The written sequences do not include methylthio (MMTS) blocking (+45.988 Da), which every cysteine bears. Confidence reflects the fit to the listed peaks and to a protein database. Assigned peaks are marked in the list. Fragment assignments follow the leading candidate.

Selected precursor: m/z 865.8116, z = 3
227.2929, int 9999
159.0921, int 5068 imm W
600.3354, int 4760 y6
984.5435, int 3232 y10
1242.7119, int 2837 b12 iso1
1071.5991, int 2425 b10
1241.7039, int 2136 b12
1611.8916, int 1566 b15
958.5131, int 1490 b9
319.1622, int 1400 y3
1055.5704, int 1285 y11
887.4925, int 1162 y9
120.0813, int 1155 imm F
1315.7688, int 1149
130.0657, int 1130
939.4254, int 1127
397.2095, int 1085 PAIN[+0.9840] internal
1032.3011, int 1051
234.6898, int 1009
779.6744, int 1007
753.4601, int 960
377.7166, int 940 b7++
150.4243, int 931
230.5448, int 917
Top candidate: RDLNVVGFGLIGWLAPSSIPAIN[+0.9840]GK [80%]
Measured neutral mass: 2594.413 Da

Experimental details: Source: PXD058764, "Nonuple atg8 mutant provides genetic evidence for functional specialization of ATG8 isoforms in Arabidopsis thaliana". The specimen is from Arabidopsis thaliana. Seedlings in ½ MS or nitrogen-free ½ MS overnight, 50 µM biotin 1 h; streptavidin pull-down, on-bead trypsin digestion; nanoLC C18 120 min gradient, Orbitrap Exploris 480 DDA with FAIMS (CV −45/−60/−75 V). Sample conditions: strain: Col-0; material: seedlings, 7-day-old; extract: streptavidin pull-down of biotinylated proteins, on-bead trypsin digest. Digestion: trypsin. Which instrument and fragmentation? Orbitrap Exploris 480 and HCD.